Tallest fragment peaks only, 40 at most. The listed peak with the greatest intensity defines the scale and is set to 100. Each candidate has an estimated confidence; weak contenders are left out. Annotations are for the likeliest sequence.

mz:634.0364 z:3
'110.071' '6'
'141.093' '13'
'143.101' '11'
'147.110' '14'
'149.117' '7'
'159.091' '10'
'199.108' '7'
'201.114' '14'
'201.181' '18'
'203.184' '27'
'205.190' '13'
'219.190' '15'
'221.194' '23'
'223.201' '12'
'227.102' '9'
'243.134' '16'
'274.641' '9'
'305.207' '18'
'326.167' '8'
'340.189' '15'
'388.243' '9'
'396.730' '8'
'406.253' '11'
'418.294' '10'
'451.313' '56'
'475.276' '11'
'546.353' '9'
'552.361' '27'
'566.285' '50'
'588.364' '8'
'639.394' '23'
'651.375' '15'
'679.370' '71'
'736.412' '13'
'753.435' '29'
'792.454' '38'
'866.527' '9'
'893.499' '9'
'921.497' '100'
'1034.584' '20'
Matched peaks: 451.313 y_1 +K(itraq8); 552.361 y_2 +T; 639.394 y_3 +S; 753.435 y_4 +N; 866.527 y_5 +L; 406.253 b_1 +(itraq8)-T; 566.285 b_2 +C(cam); 679.370 b_3 +I; 792.454 b_4 +L; 921.497 b_5 +E; 1034.584 b_6 +I; 736.412 y_4-NH3; 651.375 a_3; 893.499 a_5; 243.134 internal LE
Call: (itraq8)-TC(cam)ILEILNSTK(itraq8)
Confidence in the match: 0.99
Other possibilities: none in contention
Modified residues: an iTRAQ 8-plex tag on the N-terminus, carbamidomethylation on C2 and an iTRAQ 8-plex tag on K11; Formula: C69[13C]14H146N20[15N]2O25S; Calculated monoisotopic mass: 1899.0961 Da; Error: -4.6 ppm; Matched intensity: 62%; Bond coverage: 10 of 10; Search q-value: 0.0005; Neutral mass: 1899.087 Da; Residues the ladder does not order: none

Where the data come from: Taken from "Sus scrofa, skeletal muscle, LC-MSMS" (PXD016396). Species of origin: Sus scrofa domesticus. The sample: run type: fraction series; strain: Duroc x Landrace x Large White crossbred; material: longissimus dorsi skeletal muscle; multiplexed diets: control (1.31% lysine), lysine deficiency (0.83% lysine), lysine rescue, pooled reference; fraction: 10. Cleaved with trypsin. Instrument used: Orbitrap Fusion. Fragmentation used: HCD.